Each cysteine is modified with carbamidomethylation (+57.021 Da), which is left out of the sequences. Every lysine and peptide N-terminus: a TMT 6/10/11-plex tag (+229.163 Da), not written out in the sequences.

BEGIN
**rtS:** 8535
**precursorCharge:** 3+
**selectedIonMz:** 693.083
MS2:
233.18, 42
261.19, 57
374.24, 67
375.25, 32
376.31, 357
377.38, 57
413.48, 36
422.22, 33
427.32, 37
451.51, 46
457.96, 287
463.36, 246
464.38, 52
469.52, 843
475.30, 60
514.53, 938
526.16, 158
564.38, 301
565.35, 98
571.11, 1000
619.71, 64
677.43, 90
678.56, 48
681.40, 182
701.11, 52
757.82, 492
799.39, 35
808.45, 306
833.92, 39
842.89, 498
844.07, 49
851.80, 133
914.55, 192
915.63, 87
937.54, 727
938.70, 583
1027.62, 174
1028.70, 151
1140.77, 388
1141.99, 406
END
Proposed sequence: LQVDSAAIIPYITSK
Estimated confidence: high, 99%
Theoretical neutral mass: 2076.2236 Da; Explained intensity: 75%; Bonds covered: 8 of 14; Species: Paratrimastix pyriformis; Observed mass: 2076.227 Da; Order taken from the database: L1-A6, P10-Y11
Assigned peaks: 571.11 (b9^2+) | 514.53 (b8^2+) | 469.52 (y6^2+) | 937.54 (y6) | 757.82 (b12^2+) | 1140.77 (b9) | 376.31 (y1) | 808.45 (b13^2+) | 564.38 (y3) | 457.96 (b7^2+) | 463.36 (y2) | 914.55 (b7) | 1027.62 (b8) | 526.16 (y7^2+) | 851.80 (b14^2+) | 565.35 (y3 13C) | 677.43 (y4) | 915.63 (b7 13C) | 377.38 (y1 13C) | 464.38 (y2 13C) | 701.11 (b11^2+) | 678.56 (y4 13C) | 422.22 (b6^2+)

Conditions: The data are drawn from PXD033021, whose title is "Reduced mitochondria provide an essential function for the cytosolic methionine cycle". In terms of species, the sample is from Paratrimastix pyriformis. The sample was digested using trypsin. Measured on Orbitrap Fusion (CID). Fragment m/z values are accurate only to about 0.5.